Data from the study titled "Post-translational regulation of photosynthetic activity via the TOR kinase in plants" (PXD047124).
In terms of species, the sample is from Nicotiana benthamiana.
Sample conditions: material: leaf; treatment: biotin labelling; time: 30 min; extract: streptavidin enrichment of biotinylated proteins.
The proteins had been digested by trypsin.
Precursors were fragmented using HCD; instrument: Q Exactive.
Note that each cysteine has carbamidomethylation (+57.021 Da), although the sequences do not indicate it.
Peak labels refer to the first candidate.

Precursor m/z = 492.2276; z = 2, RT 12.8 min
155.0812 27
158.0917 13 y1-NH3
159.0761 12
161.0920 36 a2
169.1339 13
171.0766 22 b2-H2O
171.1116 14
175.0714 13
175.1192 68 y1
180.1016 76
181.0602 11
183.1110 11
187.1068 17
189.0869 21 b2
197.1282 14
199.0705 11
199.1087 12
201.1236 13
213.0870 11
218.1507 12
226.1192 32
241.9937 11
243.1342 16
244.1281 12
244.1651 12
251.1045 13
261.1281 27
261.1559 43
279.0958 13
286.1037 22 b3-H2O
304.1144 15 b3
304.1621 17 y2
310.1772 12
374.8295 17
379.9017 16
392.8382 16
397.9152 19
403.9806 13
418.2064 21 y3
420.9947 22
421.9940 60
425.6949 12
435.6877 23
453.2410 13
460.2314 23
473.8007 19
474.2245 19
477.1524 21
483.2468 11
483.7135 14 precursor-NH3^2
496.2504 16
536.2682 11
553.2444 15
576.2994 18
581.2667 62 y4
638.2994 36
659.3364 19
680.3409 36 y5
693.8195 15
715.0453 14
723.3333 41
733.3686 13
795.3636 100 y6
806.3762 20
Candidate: STDVYNER
ID confidence: secure
PTMs: none
Monoisotopic mass: 982.4356 Da
Explained intensity: 31%
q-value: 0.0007
Order taken from the database: S1-T2